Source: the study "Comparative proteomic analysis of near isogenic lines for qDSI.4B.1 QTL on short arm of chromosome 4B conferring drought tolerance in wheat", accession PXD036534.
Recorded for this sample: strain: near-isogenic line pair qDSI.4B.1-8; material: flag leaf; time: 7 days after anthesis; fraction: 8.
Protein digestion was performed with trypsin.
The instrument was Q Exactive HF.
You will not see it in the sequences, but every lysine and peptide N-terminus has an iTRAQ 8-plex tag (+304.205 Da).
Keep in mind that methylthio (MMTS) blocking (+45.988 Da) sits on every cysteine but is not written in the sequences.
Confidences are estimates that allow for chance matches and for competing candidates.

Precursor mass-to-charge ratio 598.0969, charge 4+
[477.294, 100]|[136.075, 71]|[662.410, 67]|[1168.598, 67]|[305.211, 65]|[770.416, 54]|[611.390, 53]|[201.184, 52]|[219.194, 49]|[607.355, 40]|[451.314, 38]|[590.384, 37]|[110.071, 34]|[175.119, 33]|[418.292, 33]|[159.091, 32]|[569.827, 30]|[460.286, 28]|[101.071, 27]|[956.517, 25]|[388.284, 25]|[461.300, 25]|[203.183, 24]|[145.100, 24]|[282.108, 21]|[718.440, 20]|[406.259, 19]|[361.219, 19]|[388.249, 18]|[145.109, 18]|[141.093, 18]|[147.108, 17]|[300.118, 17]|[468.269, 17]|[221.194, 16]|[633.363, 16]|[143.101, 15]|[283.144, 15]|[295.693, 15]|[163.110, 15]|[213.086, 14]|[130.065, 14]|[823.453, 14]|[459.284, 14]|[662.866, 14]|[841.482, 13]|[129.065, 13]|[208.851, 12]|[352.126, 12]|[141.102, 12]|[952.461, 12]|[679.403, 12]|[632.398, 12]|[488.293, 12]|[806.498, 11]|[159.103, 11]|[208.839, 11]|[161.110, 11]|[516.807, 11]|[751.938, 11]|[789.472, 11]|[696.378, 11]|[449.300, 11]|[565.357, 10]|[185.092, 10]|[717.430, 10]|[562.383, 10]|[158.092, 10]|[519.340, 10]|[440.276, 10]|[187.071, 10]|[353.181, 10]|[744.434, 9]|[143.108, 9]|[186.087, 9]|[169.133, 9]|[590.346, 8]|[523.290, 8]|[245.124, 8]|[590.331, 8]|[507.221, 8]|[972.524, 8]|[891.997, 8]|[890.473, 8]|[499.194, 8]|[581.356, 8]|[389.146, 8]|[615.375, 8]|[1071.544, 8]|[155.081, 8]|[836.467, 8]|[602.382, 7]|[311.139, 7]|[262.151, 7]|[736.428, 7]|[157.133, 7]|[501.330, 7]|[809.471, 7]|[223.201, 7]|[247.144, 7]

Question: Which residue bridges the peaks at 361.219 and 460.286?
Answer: The step is 99.067; valine (V) has residue mass 99.068 and matches it.

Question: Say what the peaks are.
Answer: y1 = 175.119 | y2 = 262.151 | y3 = 361.219 | y4 = 460.286 | y5 = 607.355 | y6 = 770.416 | y8 = 956.517 | y9 = 1071.544 | y10 = 1168.598 | y12++ = 836.467 | b1 = 406.259 | b2 = 477.294 | b3 = 590.384 | b4 = 718.440 | b5 = 789.472 | b6++ = 611.390 | b8++ = 717.430 | y1-NH3 = 158.092 | y2-NH3 = 245.124 | y5-NH3 = 590.331 | b2-H2O = 459.284 | b6-H2O++ = 602.382 | b9-H2O++ = 751.938 | a2 = 449.300 | a3 = 562.383 | int. PDS-H2O = 282.108 | int. PDS = 300.118 | int. QAK = 632.398 | immonium Q = 101.071 | immonium Y = 136.075 | cleaved tag = 305.211

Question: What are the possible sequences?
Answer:
1) TAIQAKPDSVYFVVSR [almost certain, 99%]

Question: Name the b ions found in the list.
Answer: b1, b2, b3, b4, b5, b6 and b8.

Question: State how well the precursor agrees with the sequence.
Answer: Theoretical m/z 598.0979; mass error -1.7 ppm.

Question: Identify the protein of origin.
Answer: Rubredoxin-like domain-containing protein (CFC21_038023, A0A9R1FBA4), residues 137 to 152 (not unique: other genes encoding it, 2).

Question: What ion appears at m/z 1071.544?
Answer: The peak at m/z 1071.544 is the ion y9, which here means the last 9 residues (DSVYFVVSR), charge 1+.